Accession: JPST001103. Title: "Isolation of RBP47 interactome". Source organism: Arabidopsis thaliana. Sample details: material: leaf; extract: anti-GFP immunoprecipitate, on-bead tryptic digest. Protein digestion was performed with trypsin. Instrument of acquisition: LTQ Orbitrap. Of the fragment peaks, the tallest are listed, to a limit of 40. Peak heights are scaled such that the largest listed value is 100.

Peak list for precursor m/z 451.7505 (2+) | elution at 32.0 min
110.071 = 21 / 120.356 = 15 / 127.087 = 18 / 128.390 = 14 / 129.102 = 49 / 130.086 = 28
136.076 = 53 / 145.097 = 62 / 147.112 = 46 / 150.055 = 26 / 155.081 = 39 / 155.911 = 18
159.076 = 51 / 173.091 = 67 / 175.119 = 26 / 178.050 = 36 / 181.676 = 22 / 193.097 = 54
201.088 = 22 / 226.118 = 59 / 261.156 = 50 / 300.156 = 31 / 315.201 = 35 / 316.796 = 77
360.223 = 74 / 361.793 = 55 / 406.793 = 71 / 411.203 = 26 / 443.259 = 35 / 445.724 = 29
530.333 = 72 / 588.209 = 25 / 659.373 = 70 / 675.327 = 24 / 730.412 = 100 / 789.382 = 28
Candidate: ATAEAVVNK (confidence 0.99)
Calculated mass: 901.4869 Da | Explained intensity: 50% | Neutral mass: 901.486 Da | Order not fixed by the main ion series: A1-T2, A5-V6
Identified fragments: y1-H2O 129.102 | y1-NH3 130.086 | a2 145.097 | y1 147.112 | b2-H2O 155.081 | b2 173.091 | int(AE) 201.088 | b3-H2O 226.118 | y2 261.156 | int(EAV) 300.156 | y3 360.223 | y5 530.333 | y6 659.373 | y7 730.412